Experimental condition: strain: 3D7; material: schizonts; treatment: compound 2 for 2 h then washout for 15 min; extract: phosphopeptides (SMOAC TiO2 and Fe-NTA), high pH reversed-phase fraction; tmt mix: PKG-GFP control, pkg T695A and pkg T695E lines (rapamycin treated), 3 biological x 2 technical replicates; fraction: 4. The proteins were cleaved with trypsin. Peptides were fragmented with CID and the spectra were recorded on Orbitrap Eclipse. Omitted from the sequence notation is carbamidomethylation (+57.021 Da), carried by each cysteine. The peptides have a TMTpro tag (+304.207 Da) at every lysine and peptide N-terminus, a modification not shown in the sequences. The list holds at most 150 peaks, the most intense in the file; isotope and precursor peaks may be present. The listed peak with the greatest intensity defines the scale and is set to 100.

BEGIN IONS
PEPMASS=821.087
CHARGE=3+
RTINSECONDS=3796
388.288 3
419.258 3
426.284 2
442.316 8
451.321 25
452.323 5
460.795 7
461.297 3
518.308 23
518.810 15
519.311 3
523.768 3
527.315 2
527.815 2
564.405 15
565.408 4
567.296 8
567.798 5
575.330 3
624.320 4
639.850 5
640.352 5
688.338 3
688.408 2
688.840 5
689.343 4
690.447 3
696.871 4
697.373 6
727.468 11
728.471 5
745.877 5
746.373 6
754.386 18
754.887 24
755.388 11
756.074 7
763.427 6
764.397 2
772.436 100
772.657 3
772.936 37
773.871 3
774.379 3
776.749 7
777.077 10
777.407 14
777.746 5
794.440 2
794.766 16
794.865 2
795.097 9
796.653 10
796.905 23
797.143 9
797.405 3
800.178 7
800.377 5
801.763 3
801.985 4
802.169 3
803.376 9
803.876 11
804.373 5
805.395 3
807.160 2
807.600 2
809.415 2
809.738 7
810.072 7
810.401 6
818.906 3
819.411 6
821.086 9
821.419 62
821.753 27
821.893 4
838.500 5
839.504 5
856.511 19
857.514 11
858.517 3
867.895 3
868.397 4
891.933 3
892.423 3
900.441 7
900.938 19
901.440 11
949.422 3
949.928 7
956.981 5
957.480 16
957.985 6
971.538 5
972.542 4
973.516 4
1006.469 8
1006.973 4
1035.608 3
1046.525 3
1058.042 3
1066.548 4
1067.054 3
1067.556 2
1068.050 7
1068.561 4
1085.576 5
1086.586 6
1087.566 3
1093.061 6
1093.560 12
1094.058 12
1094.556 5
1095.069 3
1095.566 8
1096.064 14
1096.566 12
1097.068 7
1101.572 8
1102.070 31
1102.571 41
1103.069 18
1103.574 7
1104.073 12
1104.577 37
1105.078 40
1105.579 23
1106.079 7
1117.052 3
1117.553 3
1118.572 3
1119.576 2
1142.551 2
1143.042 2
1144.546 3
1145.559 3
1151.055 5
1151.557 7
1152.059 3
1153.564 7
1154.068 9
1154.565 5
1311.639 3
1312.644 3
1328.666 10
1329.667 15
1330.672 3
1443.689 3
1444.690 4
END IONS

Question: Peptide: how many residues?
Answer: Its length is 12 residues.

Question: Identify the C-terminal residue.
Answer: Lysine (K).

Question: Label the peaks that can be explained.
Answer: y1 +K at 451.32, y2 +L at 564.41, y3 +Y at 727.47, y4 +E at 856.51, y5 +D at 971.54, y6 +N at 1085.58, y8 +NE at 1328.67, y9 +D at 1443.69, b1 +N at 419.26, b2(2+) +K at 426.28, b4(2+) +S(ph)D at 567.30, b5(2+) +N at 624.32, b6(2+) +E at 688.84, b8(2+) +ND at 803.38, b9(2+) +E at 867.90, b10(2+) +Y at 949.42, y4-18 at 838.50, y8-17 at 1311.64, b3-98(2+) at 460.80, b4-98 at 1035.61, b4-98(2+) at 518.31, b5-98(2+) at 575.33, b6-98(2+) at 639.85, b7-98(2+) at 696.87, b8-98(2+) at 754.39, b8-17(2+) at 794.87, b9-98(2+) at 818.91, b10-98(2+) at 900.44, b11-98(2+) at 956.98, precursor(3+) at 821.09, y1 iso1 at 452.32, b3-98(2+) iso1 at 461.30, b4-98(2+) iso1 at 518.81, b4-98(2+) iso2 at 519.31, y2 iso1 at 565.41, b4(2+) iso1 at 567.80, b6-98(2+) iso1 at 640.35, b6(2+) iso1 at 689.34, b7-98(2+) iso1 at 697.37, y3 iso1 at 728.47, b8-98(2+) iso1 at 754.89, b8-98(2+) iso2 at 755.39, b8(2+) iso1 at 803.88, b8(2+) iso2 at 804.37, y4-18 iso1 at 839.50, y4 iso1 at 857.51, y4 iso2 at 858.52, b9(2+) iso1 at 868.40, b10(2+) iso1 at 949.93, y5 iso1 at 972.54, y6 iso1 at 1086.59, y8-17 iso1 at 1312.64, y8 iso1 at 1329.67, y8 iso2 at 1330.67, y9 iso1 at 1444.69

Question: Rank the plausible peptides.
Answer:
* NKS(ph)DNENDEYLK, probability 0.99

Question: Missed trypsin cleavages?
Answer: Missed sites: 1, after K2.